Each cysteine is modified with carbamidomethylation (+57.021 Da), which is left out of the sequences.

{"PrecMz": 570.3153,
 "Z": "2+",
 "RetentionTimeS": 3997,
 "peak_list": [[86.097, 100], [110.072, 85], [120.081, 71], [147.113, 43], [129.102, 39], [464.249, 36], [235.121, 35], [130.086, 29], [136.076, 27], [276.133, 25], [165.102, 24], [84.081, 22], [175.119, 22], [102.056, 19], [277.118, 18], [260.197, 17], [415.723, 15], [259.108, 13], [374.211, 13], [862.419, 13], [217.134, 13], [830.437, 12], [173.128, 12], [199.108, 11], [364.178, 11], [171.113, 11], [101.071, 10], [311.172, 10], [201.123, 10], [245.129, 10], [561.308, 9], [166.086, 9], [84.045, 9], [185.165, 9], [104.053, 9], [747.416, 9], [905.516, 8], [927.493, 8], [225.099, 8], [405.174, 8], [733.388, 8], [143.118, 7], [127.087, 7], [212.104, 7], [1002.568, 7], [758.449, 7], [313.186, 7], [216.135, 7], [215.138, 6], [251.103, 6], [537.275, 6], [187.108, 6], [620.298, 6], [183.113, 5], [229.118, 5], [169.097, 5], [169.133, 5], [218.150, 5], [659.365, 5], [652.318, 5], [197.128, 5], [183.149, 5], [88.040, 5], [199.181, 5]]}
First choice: HPFVGNVELK
Estimated probability: 99%
Mods: none
Molecular formula: C53H82N14O14
Calculated monoisotopic mass: 1138.6135 Da
Share of listed intensity explained: 58%
Cleavages seen: 7 of 9
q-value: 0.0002
Taxon: Caenorhabditis elegans
Observed mass: 1138.616 Da
Assigned peaks: {"y(1)": 147.113, "y(2)": 260.197, "y(6)": 659.365, "y(7)": 758.449, "y(8)": 905.516, "y(9)": 1002.568, "b(2)": 235.121, "b(6)": 652.318, "y(1)-H2O": 129.102, "y(1)-NH3": 130.086, "b(3)-H2O": 364.178, "b(7)-H2O": 733.388, "b(8)-H2O": 862.419, "p-H2O^2+": 561.308, "VE-CO internal": 201.123, "PF-CO internal": 217.134, "VE internal": 229.118, "PF internal": 245.129, "imm E-H2O": 84.045, "imm K-NH3": 84.081, "imm L/I": 86.097, "imm E": 102.056, "imm H": 110.072, "imm F": 120.081}

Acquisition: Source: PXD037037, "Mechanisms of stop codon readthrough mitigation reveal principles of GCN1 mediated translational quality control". The study covers Caenorhabditis elegans and Homo sapiens. Peptides were generated by digestion with trypsin. These are HCD spectra acquired on Q Exactive HF.